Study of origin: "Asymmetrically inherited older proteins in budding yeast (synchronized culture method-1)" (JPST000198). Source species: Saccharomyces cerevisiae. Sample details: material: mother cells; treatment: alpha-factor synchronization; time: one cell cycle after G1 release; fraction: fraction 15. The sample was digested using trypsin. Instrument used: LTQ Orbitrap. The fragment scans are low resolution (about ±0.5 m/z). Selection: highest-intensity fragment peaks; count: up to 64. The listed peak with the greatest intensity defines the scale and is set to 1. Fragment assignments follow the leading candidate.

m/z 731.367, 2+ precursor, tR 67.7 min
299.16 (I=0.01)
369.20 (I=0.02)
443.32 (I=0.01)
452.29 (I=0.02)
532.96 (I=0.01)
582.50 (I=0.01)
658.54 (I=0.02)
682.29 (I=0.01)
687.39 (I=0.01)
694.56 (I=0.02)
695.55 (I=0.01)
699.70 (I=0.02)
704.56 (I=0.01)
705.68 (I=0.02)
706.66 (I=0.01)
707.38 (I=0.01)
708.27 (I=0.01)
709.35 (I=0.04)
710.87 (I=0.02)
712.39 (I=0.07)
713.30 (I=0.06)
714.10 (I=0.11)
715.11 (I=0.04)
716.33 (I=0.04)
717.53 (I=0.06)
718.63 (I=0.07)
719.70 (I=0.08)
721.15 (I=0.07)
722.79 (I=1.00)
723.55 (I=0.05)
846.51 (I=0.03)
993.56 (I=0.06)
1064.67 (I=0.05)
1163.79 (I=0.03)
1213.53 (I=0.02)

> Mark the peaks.
parent-H2O++: 722.79
y7: 846.51
y8: 993.56
y9: 1064.67
y10: 1163.79

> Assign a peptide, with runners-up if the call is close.
1. QGIVAFENSFHGR | 0.99